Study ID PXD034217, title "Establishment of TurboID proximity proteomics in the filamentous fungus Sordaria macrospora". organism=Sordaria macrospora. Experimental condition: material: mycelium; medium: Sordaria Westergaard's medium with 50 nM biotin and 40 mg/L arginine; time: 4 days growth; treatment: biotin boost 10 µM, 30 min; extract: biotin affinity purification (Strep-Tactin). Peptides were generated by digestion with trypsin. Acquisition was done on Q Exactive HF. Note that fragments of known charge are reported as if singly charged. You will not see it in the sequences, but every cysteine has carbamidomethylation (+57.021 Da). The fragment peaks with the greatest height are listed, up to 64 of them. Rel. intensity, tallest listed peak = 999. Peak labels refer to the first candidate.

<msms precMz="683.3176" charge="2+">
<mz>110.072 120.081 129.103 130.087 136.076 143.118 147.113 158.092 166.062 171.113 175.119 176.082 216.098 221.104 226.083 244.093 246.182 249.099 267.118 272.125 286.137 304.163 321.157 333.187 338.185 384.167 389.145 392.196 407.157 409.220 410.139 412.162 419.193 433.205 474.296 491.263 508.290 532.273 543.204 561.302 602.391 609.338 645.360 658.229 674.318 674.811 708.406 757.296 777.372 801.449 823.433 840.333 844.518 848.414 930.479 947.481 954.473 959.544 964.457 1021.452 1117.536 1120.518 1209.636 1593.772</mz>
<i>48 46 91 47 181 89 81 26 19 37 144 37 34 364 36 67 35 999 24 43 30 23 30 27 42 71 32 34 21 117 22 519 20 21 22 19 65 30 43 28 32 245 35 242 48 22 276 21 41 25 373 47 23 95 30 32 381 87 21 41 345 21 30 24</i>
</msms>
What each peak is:
- y1, 175.119
- y2, 338.185
- y3, 409.220
- y4, 508.290
- y5, 609.338
- y6, 708.406
- y7, 823.433
- y8, 954.473
- y9, 1117.536
- b2, 249.099
- b3, 412.162
- b4, 543.204
- b5, 658.229
- b6, 757.296
- y1-NH3, 158.092
- y2-NH3, 321.157
- y3-NH3, 392.196
- y4-NH3, 491.263
- b7-H2O, 840.333
- a2, 221.104
- a3, 384.167
- precursor-H2O^2, 674.318
- precursor-NH3^2, 674.811
- internal VA-CO, 143.118
- internal VA, 171.113
- internal YMD, 410.139
- Imm-H, 110.072
- Imm-Y, 136.076
Match: [-17.0265]-QHYMDVTVAYR
Assignment confidence: confident, 99%
Calculated mass: 1364.6183 Da; Precursor mass error: +1.7 ppm; Share of listed intensity explained: 78%; Organism: Sordaria macrospora; Precursor neutral mass: 1364.621 Da; Residues whose order the peaks leave open: Q1-H2